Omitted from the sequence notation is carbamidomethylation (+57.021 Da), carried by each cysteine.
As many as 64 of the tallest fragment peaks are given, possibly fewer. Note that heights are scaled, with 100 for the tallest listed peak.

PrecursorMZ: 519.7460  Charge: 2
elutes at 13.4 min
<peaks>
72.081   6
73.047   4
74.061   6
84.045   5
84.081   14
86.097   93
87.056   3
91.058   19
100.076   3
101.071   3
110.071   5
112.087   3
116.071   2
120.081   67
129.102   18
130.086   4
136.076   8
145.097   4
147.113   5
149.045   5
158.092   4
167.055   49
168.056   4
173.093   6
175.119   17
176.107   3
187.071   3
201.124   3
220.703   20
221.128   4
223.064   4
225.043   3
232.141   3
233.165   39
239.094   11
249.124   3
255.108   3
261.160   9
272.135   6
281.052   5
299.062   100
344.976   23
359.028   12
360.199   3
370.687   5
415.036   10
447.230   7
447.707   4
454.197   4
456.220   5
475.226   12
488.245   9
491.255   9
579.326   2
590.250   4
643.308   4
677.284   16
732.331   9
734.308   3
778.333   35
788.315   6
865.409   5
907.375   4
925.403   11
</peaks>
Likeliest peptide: IFTSDS(+27.99)ANR (0.85)
PTMs: formylation on S6
Chemical formula: C43H67N13O17
Matched intensity: 44%
Cleavages seen: 7 of 8
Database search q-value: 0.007
Source protein: Single-stranded nucleic acid-binding protein (SBP1, P10080)
Precursor neutral mass: 1037.477 Da
Order taken from the database: A7-N8
Fragment assignments: 175.119 y1 | 360.199 y3 | 475.226 y4 | 590.250 y5 | 677.284 y6 | 778.333 y7 | 925.403 y8 | 261.160 b2 | 158.092 y1-NH3 | 272.135 y2-NH3 | 454.197 y8-H2O^2 | 233.165 a2 | 187.071 S(+27.99)A internal | 221.128 FT-CO internal | 249.124 FT internal | 74.061 imm(T) | 86.097 imm(L/I) | 87.056 imm(N) | 112.087 imm(R-NH3) | 120.081 imm(F)

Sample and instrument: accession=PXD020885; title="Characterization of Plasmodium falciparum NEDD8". Organism(s): Saccharomyces cerevisiae. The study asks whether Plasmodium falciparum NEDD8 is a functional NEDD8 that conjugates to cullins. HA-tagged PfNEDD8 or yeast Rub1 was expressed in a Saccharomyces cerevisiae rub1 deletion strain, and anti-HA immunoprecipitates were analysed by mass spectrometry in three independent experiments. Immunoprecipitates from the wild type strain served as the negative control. Enzymatic digestion was performed using trypsin. MS/MS on Q Exactive HF, fragmentation by HCD.